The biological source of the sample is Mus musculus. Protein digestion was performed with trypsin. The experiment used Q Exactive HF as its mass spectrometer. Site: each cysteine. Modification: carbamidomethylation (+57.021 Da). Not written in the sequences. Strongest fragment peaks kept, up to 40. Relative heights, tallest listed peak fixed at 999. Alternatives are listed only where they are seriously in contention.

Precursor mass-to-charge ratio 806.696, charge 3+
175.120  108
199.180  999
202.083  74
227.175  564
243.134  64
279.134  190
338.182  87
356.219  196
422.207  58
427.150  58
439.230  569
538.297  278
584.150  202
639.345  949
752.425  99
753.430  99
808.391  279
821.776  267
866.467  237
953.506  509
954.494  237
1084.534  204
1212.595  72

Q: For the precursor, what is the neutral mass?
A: Computed: 2417.066 Da. Method: (m/z − 1.00728) × 3.

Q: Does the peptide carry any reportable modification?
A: Yes. What should be reported: oxidation on M8.

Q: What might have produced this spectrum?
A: LIEAEDNM(ox)NCQMSNITVTYR
Posterior probability: 95%
Could also be: none

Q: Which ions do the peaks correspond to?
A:
175.12 → y1
199.18 → a2
202.08 → SN internal
227.18 → b2
243.13 → IE internal
338.18 → y2
356.22 → b3
422.21 → y3-NH3
439.23 → y3
538.30 → y4
639.35 → y5
752.43 → y6
866.47 → y7
953.51 → y8
1084.53 → y9
1212.60 → y10

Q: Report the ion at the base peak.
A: The signal at m/z 199.180 is annotated a2: the first 2 residues (LI), charge 1+, minus CO.

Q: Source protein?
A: Small nuclear ribonucleoprotein Sm D3 (Snrpd3, P62320), residues 32 to 51.

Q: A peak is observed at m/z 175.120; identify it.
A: m/z 175.120 is y1: the last residue (R), charge 1+.